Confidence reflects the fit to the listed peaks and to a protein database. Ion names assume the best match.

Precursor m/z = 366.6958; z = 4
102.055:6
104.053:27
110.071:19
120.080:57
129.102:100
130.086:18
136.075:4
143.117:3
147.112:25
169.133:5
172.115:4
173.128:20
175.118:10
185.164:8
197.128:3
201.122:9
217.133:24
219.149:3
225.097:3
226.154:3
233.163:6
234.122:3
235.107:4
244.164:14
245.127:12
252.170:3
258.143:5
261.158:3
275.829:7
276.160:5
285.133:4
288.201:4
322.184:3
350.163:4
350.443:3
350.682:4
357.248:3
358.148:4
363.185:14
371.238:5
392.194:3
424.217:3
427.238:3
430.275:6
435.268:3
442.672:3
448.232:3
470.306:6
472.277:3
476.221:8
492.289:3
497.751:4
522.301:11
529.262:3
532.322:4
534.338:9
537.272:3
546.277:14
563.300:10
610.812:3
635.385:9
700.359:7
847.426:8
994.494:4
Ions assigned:
| m/z | ion |
|---|---|
| 102.055 | imm. E |
| 104.053 | imm. M |
| 110.071 | imm. H |
| 120.080 | imm. F |
| 129.102 | y1-18 |
| 130.086 | y1-17 |
| 147.112 | y1 |
| 173.128 | int. SL-28 |
| 201.122 | int. SL |
| 217.133 | a2 |
| 225.097 | int. HS |
| 226.154 | int. KP |
| 234.122 | y6(3+) |
| 245.127 | b2 |
| 258.143 | y2-18 |
| 285.133 | int. FH |
| 350.682 | y6(2+) |
| 363.185 | y3 |
| 392.194 | int. PFF |
| 424.217 | y7(2+) |
| 497.751 | y8(2+) |
| 537.272 | y9-18(2+) |
| 546.277 | y9(2+) |
| 563.300 | y5 |
| 700.359 | y6 |
| 847.426 | y7 |
| 994.494 | y8 |
Likeliest peptide: MIKPFFHSLSEK
ID confidence: 0.99
Runners-up: none in contention
Formula: C69H106N16O17S
Bond coverage: 8 of 11
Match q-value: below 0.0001
Taxon: Homo sapiens
Measured neutral mass: 1462.754 Da

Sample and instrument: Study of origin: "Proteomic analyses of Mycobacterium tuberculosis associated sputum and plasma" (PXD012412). Species in the dataset: Mycobacterium tuberculosis and Homo sapiens. Conditions of this sample: extract: FASP tryptic digest. Digestion enzyme: trypsin. Mass spectrometer Q Exactive, fragmentation HCD.